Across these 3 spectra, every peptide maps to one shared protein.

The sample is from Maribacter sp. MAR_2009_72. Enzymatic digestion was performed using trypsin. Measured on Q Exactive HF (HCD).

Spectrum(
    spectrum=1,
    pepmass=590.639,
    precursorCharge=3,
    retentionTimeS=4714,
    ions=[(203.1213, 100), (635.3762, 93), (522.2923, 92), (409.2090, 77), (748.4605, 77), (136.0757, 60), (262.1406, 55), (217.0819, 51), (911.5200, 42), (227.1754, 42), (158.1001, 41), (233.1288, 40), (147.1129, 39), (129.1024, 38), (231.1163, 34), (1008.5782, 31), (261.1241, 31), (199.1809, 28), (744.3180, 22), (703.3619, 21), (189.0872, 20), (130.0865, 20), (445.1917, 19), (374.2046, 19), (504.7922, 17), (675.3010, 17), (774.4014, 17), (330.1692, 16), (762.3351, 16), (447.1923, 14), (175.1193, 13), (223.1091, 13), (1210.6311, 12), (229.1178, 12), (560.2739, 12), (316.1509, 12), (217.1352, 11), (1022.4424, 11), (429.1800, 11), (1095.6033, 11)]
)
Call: MVSELDSPYILLFDK
ID confidence: 99%
Matched peaks: [(203.1213, "a2"), (635.3762, "y5"), (522.2923, "y4"), (409.2090, "y3"), (748.4605, "y6"), (136.0757, "imm(Y)"), (262.1406, "y2"), (217.0819, "int SE"), (911.5200, "y7"), (227.1754, "int IL"), (233.1288, "int PY-28"), (147.1129, "y1"), (129.1024, "y1-18"), (231.1163, "b2"), (1008.5782, "y8"), (261.1241, "int PY"), (199.1809, "int IL-28"), (744.3180, "b7-18"), (189.0872, "int SE-28"), (130.0865, "y1-17"), (445.1917, "int SELD"), (374.2046, "int PYI"), (504.7922, "y8^2+"), (675.3010, "b6"), (762.3351, "b7"), (447.1923, "b4"), (1210.6311, "y10"), (229.1178, "int LD"), (560.2739, "b5"), (316.1509, "int VSE"), (1022.4424, "b9"), (429.1800, "b4-18"), (1095.6033, "y9")]

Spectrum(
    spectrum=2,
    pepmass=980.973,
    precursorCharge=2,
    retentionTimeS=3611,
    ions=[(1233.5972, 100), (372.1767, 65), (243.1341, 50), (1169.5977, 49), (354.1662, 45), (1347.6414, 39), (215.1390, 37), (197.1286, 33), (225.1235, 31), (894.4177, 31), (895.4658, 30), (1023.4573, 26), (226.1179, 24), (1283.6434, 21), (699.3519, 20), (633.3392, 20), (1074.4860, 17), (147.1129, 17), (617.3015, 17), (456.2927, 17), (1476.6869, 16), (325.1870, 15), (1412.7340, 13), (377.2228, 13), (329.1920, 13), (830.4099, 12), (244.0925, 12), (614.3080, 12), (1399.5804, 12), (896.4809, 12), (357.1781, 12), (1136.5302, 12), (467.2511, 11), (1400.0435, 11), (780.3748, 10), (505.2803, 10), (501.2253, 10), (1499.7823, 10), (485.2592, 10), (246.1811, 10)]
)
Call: EIELENPLENM[Oxidation]GAQMVK
ID confidence: 99%
Matched peaks: [(1233.5972, "y11"), (372.1767, "b3"), (243.1341, "b2"), (1169.5977, "y11-64"), (354.1662, "b3-18"), (1347.6414, "y12"), (215.1390, "a2"), (225.1235, "b2-18"), (894.4177, "y8"), (1023.4573, "y9"), (1283.6434, "y12-64"), (633.3392, "y6"), (147.1129, "y1"), (617.3015, "y11^2+"), (1476.6869, "y13"), (325.1870, "int NPL"), (377.2228, "y3"), (244.0925, "int EN"), (614.3080, "b5"), (357.1781, "int LEN"), (467.2511, "b4-18"), (780.3748, "y7"), (505.2803, "y4"), (485.2592, "b4"), (246.1811, "y2")]

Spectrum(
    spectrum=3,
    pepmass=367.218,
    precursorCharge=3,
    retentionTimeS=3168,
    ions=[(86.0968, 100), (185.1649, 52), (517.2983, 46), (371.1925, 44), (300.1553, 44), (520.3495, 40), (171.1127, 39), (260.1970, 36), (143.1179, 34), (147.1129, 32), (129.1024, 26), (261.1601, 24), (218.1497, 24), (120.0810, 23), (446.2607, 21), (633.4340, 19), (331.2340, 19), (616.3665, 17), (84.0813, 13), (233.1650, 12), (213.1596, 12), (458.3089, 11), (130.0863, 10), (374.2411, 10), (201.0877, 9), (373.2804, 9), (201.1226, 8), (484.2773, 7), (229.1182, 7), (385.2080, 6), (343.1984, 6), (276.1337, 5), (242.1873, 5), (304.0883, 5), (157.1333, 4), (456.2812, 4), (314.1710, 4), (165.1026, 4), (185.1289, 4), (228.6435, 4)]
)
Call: AVEAIVADLAK
ID confidence: 99%
Matched peaks: [(86.0968, "imm(L/I)"), (185.1649, "int IV-28"), (517.2983, "y5"), (371.1925, "b4"), (300.1553, "b3"), (171.1127, "b2"), (143.1179, "a2"), (147.1129, "y1"), (129.1024, "y1-18"), (218.1497, "y2"), (446.2607, "y4"), (331.2340, "y3"), (616.3665, "y6"), (84.0813, "imm(K-17)"), (213.1596, "int IV"), (130.0863, "y1-17"), (201.0877, "int EA"), (201.1226, "y2-17"), (484.2773, "b5"), (229.1182, "int VE"), (343.1984, "a4"), (157.1333, "int AI-28"), (456.2812, "a5"), (314.1710, "int EAI"), (185.1289, "int AI")]

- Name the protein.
  Chaperonin GroEL (groEL, A0ABY0TZC6, Maribacter dokdonensis).

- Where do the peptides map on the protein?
  EIELENPLENMGAQMVK (58-74), AVEAIVADLAK (122-132), MVSELDSPYILLFDK (211-225).

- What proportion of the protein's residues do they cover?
  They cover 8% of the protein, 43 of its 544 residues.